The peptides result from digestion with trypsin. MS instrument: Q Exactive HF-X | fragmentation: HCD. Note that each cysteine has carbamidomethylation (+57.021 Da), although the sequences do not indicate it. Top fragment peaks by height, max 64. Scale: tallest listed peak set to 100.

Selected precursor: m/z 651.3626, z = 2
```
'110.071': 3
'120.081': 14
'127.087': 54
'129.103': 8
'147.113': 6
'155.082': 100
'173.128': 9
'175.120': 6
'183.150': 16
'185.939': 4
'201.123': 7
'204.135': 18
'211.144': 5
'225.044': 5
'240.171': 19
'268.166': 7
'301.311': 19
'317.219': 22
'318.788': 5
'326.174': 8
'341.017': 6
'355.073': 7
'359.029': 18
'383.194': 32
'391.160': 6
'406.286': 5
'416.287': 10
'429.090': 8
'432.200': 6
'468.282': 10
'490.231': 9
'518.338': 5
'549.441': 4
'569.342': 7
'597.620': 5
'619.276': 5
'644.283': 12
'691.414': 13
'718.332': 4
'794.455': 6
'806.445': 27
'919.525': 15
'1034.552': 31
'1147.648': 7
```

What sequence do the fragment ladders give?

The precursor is at m/z 651.3626, its charge is 2+, and its neutral mass is 1300.711 Da.

y-ion ladder, read starting at the C-terminus, from H2O plus a proton (19.018):
y1 147.113: +128.095 = K
y2 204.135: +57.022 = G
y3 317.219: +113.084 = L/I
y4 416.287: +99.068 = V
y 691.414: +275.127 = a gap that may be F + Q, or K + M(+15.99) (this step gives no order)
y 806.445: +115.031 = D
y 919.525: +113.080 = L/I
y 1034.552: +115.027 = D
y 1147.648: +113.096 = L/I
MH+ - last y ion: 154.07 = a gap that may be G + P (this step gives no order)

b series, read from the N-terminus, starting from a proton (1.007):
b2 155.082: +154.075 = a gap that may be G + P (this step gives no order)
b3 268.166: +113.084 = L/I
b4 383.194: +115.028 = D

Result: [gap 154.075]LDLD[gap 275.127]VLGK, incomplete where a mass is shown. Each L may be isoleucine.

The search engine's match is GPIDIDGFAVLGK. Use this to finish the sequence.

GP weighs 154.074, for the gap of 154.075.
GFA weighs 275.127, for the gap of 275.127.
Peptide mass: 1300.703 Da (calculated).

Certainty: 99%
Assignments: 155.082 -> b2, 127.087 -> a2, 383.194 -> b4, 1034.552 -> y10, 806.445 -> y8, 317.219 -> y3, 240.171 -> a3, 204.135 -> y2, 183.150 -> int PI-CO, 919.525 -> y9, 120.081 -> Imm-F, 691.414 -> y7, 416.287 -> y4, 129.103 -> y1-H2O, 326.174 -> int PID, 1147.648 -> y11, 268.166 -> b3, 147.113 -> y1, 391.160 -> int DGFA, 211.144 -> int PI